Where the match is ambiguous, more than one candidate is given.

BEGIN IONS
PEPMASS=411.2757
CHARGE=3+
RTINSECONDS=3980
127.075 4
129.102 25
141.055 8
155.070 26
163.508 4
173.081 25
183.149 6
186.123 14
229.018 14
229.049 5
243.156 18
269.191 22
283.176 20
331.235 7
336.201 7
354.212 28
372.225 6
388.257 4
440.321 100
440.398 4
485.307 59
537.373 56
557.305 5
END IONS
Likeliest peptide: KIVVPPLPGKAL (fairly high, 90%)
Modifications: none; Elemental formula: C60H106N14O13; Monoisotopic mass: 1230.8064 Da; Precursor error: -0.9 ppm; Backbone bonds with an ion: 5 of 11; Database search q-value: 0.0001; Protein: Sorting nexin-12 (SNX12, Q9UMY4)
Fragment annotation:
GK internal: 186.123
y5++: 243.156
b5++: 269.191
PGK internal: 283.176
y3: 331.235
PGKA internal: 354.212
y4: 388.257
b4: 440.321
y5: 485.307
b5: 537.373

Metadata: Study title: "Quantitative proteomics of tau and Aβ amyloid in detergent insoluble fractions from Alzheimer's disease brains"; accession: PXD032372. The sample was taken from Homo sapiens. Proteolytic enzyme: Lys-N. Run on Orbitrap Eclipse, fragmented with HCD.